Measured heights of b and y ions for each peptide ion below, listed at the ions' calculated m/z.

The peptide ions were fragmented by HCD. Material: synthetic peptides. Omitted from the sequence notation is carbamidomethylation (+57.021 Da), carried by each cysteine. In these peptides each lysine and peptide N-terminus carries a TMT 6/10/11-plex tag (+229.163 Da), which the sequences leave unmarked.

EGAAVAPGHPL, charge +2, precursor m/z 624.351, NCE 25
BEGIN PEAKS
229.155, 52 (y2)
359.213, 3 (b1)
366.214, 4 (y3)
487.271, 3 (b3)
510.277, 100 (b9(2+))
520.288, 21 (y5)
558.308, 3 (b4)
558.804, 5 (b10(2+))
591.325, 4 (y6)
657.377, 18 (b5)
728.414, 51 (b6)
882.488, 19 (b8)
889.489, 1 (y10)
1019.547, 26 (b9)
END PEAKS

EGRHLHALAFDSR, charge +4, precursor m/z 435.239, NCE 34
BEGIN PEAKS
175.119, 7 (y1)
262.151, 78 (y2)
262.627, 2 (y4(2+))
286.671, 3 (b3(2+))
320.517, 38 (b6(3+))
344.196, 17 (b7(3+))
355.201, 10 (b4(2+))
359.213, 3 (b1)
377.178, 19 (y3)
381.891, 3 (b8(3+))
405.570, 2 (b9(3+))
411.743, 25 (b5(2+))
480.272, 100 (b6(2+))
515.791, 71 (b7(2+))
524.246, 23 (y4)
572.335, 20 (b3)
595.283, 45 (y5)
607.851, 13 (b9(2+))
708.367, 8 (y6)
779.405, 3 (y7)
822.478, 2 (b5)
END PEAKS

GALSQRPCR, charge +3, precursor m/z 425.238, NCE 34
BEGIN PEAKS
175.119, 42 (y1)
216.605, 17 (y3(2+))
287.192, 6 (b1)
294.655, 5 (y4(2+))
335.150, 4 (y2)
358.229, 69 (b2)
358.685, 5 (y5(2+))
402.201, 5 (y6(2+))
421.756, 37 (b6(2+))
432.202, 100 (y3)
458.743, 4 (y7(2+))
471.313, 59 (b3)
494.261, 4 (y8(2+))
550.298, 26 (b8(2+))
558.345, 15 (b4)
686.403, 9 (b5)
END PEAKS

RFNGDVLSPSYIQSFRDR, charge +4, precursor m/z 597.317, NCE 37
BEGIN PEAKS
175.119, 49 (y1)
193.639, 3 (b1(2+))
267.173, 1 (b2(2+))
290.146, 3 (y2)
297.161, 2 (y4(2+))
324.195, 3 (b3(2+))
340.677, 2 (y5(2+))
352.706, 3 (b4(2+))
386.271, 2 (b1)
391.200, 1 (y9(3+))
404.707, 3 (y6(2+))
410.219, 100 (b5(2+))
423.551, 6 (y10(3+))
446.247, 2 (y3)
459.753, 20 (b6(2+))
461.249, 8 (y7(2+))
516.295, 27 (b7(2+))
542.780, 7 (y8(2+))
559.811, 37 (b8(2+))
586.296, 16 (y9(2+))
593.315, 17 (y4)
608.338, 4 (b9(2+))
618.643, 3 (y16(3+))
634.823, 45 (y10(2+))
651.854, 37 (b10(2+))
678.339, 37 (y11(2+))
680.347, 6 (y5)
733.385, 17 (b11(2+))
734.881, 25 (y12(2+))
738.050, 14 (b17(3+))
784.415, 28 (y13(2+))
789.927, 5 (b12(2+))
808.406, 4 (y6)
819.431, 12 (b5)
870.439, 6 (y15(2+))
918.500, 7 (b6)
921.490, 3 (y7)
1031.583, 6 (b7)
1118.616, 5 (b8)
END PEAKS

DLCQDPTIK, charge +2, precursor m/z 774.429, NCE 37
BEGIN PEAKS
345.197, 40 (b1)
376.276, 39 (y1)
458.281, 18 (b2)
489.360, 13 (y2)
590.407, 6 (y3)
618.312, 15 (b3)
687.460, 100 (y4)
746.370, 12 (b4)
802.487, 7 (y5)
861.397, 92 (b5)
930.546, 2 (y6)
958.450, 2 (b6)
1059.498, 7 (b7)
1090.576, 4 (y7)
1172.582, 5 (b8)
1203.661, 3 (y8)
END PEAKS

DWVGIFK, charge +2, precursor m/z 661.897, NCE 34
BEGIN PEAKS
345.197, 81 (b1)
376.276, 36 (y1)
523.344, 52 (y2)
531.276, 59 (b2)
630.345, 60 (b3)
636.428, 14 (y3)
687.366, 32 (b4)
693.450, 100 (y4)
792.518, 32 (y5)
800.450, 34 (b5)
947.519, 14 (b6)
978.597, 33 (y6)
END PEAKS